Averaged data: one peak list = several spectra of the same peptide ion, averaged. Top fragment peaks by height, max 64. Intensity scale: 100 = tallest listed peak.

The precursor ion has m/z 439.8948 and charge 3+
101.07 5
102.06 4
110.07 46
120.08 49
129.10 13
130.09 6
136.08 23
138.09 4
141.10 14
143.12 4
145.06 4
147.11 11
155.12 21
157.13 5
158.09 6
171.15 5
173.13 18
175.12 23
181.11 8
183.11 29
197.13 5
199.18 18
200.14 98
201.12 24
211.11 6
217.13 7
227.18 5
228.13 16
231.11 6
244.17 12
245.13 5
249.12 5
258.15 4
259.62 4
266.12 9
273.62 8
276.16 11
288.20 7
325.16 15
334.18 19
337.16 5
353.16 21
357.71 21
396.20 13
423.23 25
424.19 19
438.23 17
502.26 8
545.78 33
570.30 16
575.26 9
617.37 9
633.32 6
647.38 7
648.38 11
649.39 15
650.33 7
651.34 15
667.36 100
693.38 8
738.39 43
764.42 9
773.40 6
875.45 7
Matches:
1) NLSGAHAPFFTR | secure, 99%
Modified residues: none
Calculated monoisotopic mass: 1316.6626 Da
Explained intensity: 66%
Source protein: Glucarate dehydratase (gudD, P0AES2)
Residues: 27-38
Residues the ladder does not order: N1-L2, G4-A5
Fragment ions: imm(H) 110.07; imm(F) 120.08; SG internal 145.06; y1-NH3 158.09; LS-CO internal 173.13; y1 175.12; LS-H2O internal 183.11; a2 200.14; LS internal 201.12; b2-NH3 211.11; PF-CO internal 217.13; b2 228.13; FT-H2O internal 231.11; PF internal 245.13; FT internal 249.12; LSG internal 258.15; GAH internal 266.12; y2 276.16; y5++ 334.18; GAHA internal 337.16; SGAH internal 353.16; y3 423.23; y7++ 438.23; y9++ 502.26; y10++ 545.78; y4 570.30; y5-NH3 650.33; y5 667.36; y6 738.39; y7 875.45

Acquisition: Sample origin: Escherichia coli. For these spectra the fragmentation method was HCD.